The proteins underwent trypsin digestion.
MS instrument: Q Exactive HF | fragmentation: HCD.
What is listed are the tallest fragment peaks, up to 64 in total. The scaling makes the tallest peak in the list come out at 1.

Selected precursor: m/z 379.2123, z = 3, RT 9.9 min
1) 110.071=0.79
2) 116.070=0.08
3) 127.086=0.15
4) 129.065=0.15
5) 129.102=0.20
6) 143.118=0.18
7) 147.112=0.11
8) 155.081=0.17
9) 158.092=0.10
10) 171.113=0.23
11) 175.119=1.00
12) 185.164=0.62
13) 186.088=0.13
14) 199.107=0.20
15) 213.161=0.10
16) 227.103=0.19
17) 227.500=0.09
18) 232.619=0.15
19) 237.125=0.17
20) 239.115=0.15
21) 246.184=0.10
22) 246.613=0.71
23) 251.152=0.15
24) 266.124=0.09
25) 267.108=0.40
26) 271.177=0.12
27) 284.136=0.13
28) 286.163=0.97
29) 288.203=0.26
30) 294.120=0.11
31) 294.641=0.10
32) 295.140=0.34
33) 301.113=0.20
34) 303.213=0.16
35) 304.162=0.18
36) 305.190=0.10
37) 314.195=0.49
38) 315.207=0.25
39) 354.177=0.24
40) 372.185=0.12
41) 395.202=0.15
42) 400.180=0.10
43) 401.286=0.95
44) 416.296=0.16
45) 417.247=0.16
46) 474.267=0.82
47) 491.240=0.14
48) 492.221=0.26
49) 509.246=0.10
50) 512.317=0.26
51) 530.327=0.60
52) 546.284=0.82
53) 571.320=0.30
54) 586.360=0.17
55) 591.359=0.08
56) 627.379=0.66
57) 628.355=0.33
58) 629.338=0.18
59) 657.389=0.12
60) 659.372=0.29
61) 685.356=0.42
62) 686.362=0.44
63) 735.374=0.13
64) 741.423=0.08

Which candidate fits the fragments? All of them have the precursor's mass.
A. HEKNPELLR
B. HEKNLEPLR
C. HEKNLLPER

Answer: A, HEKNPELLR. b and y ion matches: 10 for A, 8 for B and 8 for C.

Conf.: near certain, 99%
Identified fragments: 175.119 (y1), 401.286 (y3), 110.071 (H immonium), 246.613 (b4-NH3^2), 627.379 (y5), 530.327 (y4), 314.195 (y5^2), 267.108 (b2), 295.140 (b5-NH3^2), 288.203 (y2), 492.221 (b4-NH3), 512.317 (y4-H2O), 354.177 (int. EKN-H2O), 199.107 (int. PE-CO), 227.103 (int. PE), 395.202 (b3), 239.115 (a2), 491.240 (b4-H2O), 372.185 (int. EKN), 271.177 (y2-NH3), 158.092 (y1-NH3), 305.190 (y5-H2O^2), 509.246 (b4), 741.423 (y6)